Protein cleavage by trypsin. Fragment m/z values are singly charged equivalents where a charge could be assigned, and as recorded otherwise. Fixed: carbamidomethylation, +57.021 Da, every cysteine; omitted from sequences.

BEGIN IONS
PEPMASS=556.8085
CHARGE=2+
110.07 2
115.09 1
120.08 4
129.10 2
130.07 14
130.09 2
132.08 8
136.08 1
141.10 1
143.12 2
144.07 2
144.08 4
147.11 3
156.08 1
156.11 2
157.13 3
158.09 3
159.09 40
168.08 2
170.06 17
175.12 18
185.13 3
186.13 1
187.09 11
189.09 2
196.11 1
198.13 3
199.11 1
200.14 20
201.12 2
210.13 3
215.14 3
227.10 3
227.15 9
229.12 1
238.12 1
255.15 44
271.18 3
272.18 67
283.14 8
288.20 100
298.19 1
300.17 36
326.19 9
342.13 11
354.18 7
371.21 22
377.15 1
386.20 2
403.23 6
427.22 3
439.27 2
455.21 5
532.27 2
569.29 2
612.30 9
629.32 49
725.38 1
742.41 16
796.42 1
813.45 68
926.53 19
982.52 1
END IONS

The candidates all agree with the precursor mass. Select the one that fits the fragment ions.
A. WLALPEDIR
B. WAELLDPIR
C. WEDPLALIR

WLALPEDIR, option A. Count the b and y ions that match: 10 for A, 3 for B and 3 for C.

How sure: 99%
Peak identities: 175.12 (y1), 288.20 (y2), 403.23 (y3), 532.27 (y4), 629.32 (y5), 742.41 (y6), 813.45 (y7), 926.53 (y8), 300.17 (b2), 371.21 (b3), 158.09 (y1-NH3), 271.18 (y2-NH3), 386.20 (y3-NH3), 612.30 (y5-NH3), 725.38 (y6-NH3), 796.42 (y7-NH3), 272.18 (a2), 157.13 (internal-LA-CO), 185.13 (internal-LA), 199.11 (internal-PE-CO), 201.12 (internal-DI-CO), 227.10 (internal-PE), 229.12 (internal-DI), 342.13 (internal-PED), 455.21 (internal-LPED), 159.09 (Imm-W)